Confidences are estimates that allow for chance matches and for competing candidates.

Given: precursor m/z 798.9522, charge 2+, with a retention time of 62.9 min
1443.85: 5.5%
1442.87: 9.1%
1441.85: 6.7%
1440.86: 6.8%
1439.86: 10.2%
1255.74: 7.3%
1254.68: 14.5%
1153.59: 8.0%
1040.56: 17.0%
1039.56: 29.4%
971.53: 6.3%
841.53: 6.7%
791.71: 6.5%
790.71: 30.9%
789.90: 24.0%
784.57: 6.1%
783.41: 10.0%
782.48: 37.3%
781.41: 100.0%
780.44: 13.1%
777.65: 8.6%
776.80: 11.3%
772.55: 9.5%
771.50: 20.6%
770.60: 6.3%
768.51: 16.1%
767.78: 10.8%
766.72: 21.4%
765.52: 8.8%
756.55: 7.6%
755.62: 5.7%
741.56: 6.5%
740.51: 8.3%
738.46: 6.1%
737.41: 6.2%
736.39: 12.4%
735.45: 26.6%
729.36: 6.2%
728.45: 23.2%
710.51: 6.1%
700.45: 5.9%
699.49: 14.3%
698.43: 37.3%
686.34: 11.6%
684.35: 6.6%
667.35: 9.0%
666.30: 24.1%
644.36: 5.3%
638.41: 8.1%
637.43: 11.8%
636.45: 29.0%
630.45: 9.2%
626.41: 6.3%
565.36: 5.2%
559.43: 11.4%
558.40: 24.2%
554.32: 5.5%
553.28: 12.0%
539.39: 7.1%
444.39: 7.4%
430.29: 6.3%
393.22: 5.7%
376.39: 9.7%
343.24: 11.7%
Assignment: [TMT6plex]-LTNPTTNSYK[TMT6plex]
Posterior probability: 99%
Modifications: a TMT 6/10/11-plex tag on the N-terminus and a TMT 6/10/11-plex tag on K10
Chemical formula: C65[13C]8H119N15[15N]2O22
Mass error: -1.6 ppm
Matched intensity: 25%
Cleavages seen: 8 of 9
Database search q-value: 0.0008
Measured neutral mass: 1595.890 Da
Peptide ends: one end was not made by the enzyme
Residues whose order the peaks leave open: P4-T5
Peak identities:
mz,ion
1039.56,y7
558.40,b3
789.90,parent-H2O^2
728.45,a5
1254.68,y9
343.24,b1
559.43,b3 M+1
376.39,y1
740.51,y4
1153.59,y8
756.55,b5
444.39,b2
1255.74,y9 M+1
539.39,y2
841.53,y5
626.41,y3
971.53,b7

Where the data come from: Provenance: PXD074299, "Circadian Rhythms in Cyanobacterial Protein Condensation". Species sampled: Synechococcus elongatus PCC 7942 = FACHB-805. Proteins were cut into peptides with trypsin. Instrument: Orbitrap Fusion Lumos (fragmentation by CID). Low-resolution MS/MS; allow 0.5 m/z on fragment masses.